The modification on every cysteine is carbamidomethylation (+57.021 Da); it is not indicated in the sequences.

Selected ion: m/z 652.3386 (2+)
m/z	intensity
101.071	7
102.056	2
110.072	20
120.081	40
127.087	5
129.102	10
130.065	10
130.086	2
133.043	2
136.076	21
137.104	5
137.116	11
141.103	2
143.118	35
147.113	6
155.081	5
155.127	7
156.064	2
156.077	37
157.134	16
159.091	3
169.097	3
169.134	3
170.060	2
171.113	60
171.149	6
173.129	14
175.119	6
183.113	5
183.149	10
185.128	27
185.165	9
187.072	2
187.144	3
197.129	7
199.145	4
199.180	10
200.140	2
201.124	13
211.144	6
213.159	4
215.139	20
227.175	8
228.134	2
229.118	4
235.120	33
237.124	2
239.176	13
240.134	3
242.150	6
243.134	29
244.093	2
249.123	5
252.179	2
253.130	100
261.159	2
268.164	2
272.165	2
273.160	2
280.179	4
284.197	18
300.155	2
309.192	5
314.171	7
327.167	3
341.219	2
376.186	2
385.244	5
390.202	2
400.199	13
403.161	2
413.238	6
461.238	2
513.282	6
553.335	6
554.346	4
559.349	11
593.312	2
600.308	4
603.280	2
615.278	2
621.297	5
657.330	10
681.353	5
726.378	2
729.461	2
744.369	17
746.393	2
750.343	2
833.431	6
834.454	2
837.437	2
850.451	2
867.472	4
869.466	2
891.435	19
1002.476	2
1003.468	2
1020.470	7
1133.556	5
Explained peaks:
156.08  y(1) +H
253.13  y(2) +P
400.20  y(3) +F
513.28  y(4) +L
600.31  y(5) +S
657.33  y(6) +G
744.37  y(7) +S
891.44  y(8) +F
1020.47  y(9) +E
1133.56  y(10) +L
171.11  b(2) +VA
284.20  b(3) +L
413.24  b(4) +E
235.12  y(2)-H2O
1002.48  y(9)-H2O
143.12  a(2)
385.24  a(4)
157.13  int AL-CO
173.13  int SL-CO
183.11  int SL-H2O
185.13  int AL
201.12  int SL
215.14  int LE-CO
243.13  int LE
261.16  int LF
314.17  int ALE
390.20  int LEF
461.24  int ALEF
102.06  immonium E
110.07  immonium H
120.08  immonium F
Proposed peptides:
  VALEFSGSLFPH, confident, 99%
Modified residues: none
Molecular formula: C62H90N14O17
Calculated monoisotopic mass: 1302.6608 Da
Mass error: +1.4 ppm
Explained intensity: 65%
Backbone bonds with an ion: 10 of 11
Source protein: KICSTOR complex protein ITFG2 (ITFG2, Q969R8)
Residues: 10-21
Precursor neutral mass: 1302.663 Da

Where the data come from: Species of origin: Homo sapiens. The sample: material: formalin-fixed paraffin-embedded tumor tissue; clinical group: diffuse large B-cell lymphoma; mixed: patient tumor and super-SILAC cell line standard; extract: tryptic peptides, strong anion exchange fractionation. The fragmentation method was HCD.